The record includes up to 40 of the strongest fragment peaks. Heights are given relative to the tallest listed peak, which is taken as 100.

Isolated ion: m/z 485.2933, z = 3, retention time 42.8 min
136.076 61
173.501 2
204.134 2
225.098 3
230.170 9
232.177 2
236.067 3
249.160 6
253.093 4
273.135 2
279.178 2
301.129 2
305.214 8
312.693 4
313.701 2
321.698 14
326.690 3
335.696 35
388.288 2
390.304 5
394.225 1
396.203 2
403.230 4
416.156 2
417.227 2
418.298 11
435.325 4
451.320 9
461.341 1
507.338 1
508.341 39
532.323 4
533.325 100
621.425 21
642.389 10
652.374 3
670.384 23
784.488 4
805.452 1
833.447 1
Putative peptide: [TMTpro]-IDHYLGK[TMTpro]
P(correct): 99%
Elemental formula: C55[13C]14H110N12[15N]4O17; Explained intensity: 85%; Bonds covered: 6 of 6; Stretches of unproven order: none
Fragment ions:
136.076 61 immonium Y
173.501 2 n/a
204.134 2 n/a
225.098 3 int DH-28
230.170 9 n/a
232.177 2 n/a
236.067 3 n/a
249.160 6 n/a
253.093 4 int DH
273.135 2 int HY-28
279.178 2 n/a
301.129 2 int HY
305.214 8 intact tag
312.693 4 n/a
313.701 2 n/a
321.698 14 n/a
326.690 3 b3-18^2
335.696 35 b3^2
388.288 2 n/a
390.304 5 a1
394.225 1 n/a
396.203 2 n/a
403.230 4 n/a
416.156 2 int DHY
417.227 2 b4^2
418.298 11 b1
435.325 4 n/a
451.320 9 y1
461.341 1 n/a
507.338 1 n/a
508.341 39 y2
532.323 4 n/a
533.325 100 b2
621.425 21 y3
642.389 10 a3
652.374 3 b3-18
670.384 23 b3
784.488 4 y4
805.452 1 a4
833.447 1 b4

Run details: In terms of species, the sample is from Rattus norvegicus. Experimental condition: material: whole brain. Enzymatic digestion was performed using trypsin. Mass spectrometer Orbitrap Fusion, fragmentation HCD.